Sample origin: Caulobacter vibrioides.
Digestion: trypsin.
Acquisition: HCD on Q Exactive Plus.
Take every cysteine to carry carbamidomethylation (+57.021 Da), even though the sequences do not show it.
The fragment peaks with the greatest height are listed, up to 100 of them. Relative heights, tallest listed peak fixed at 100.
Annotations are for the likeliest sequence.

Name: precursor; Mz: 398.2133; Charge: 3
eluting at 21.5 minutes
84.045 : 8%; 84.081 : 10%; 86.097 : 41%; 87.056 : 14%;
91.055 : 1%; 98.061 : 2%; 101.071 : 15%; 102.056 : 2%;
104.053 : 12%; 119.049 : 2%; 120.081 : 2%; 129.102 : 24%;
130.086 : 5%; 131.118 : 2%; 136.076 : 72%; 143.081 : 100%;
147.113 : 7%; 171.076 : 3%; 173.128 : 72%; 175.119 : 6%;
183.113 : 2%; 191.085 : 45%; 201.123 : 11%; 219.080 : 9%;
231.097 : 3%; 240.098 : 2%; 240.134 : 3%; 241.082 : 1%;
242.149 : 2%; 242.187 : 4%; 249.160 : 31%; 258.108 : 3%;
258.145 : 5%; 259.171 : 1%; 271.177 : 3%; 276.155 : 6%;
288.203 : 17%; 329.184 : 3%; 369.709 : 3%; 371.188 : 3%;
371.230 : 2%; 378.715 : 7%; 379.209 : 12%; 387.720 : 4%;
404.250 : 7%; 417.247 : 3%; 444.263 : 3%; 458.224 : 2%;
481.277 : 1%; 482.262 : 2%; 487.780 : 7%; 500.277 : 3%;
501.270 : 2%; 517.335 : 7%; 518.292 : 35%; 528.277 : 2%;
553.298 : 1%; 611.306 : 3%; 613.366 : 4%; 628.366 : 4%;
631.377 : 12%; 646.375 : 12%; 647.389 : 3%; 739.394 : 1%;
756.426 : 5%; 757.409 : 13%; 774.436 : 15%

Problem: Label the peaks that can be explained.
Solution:
147.11  y1 +K
276.16  y2 +E
404.25  y3 +K
517.34  y4 +L
259.17  y4^2
646.38  y5 +E
774.44  y6 +Q
387.72  y6^2
444.26  y7^2 +L
487.78  y8^2 +S
553.30  y9^2 +M
219.08  b2 +SM
129.10  y1-H2O
130.09  y1-NH3
258.15  y2-H2O
628.37  y5-H2O
756.43  y6-H2O
757.41  y6-NH3
378.72  y6-H2O^2
379.21  y6-NH3^2
191.09  a2
329.18  internal-SLQ
371.23  internal-ELK
458.22  internal-SLQE
84.05  immonium E-H2O
84.08  immonium K-NH3
86.10  immonium L/I
101.07  immonium Q
102.06  immonium E
104.05  immonium M

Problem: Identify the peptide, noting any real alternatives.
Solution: SMSLQELKEK, 99%

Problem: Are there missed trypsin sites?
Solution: 1 missed, following K8.

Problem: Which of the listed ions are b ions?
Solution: b2.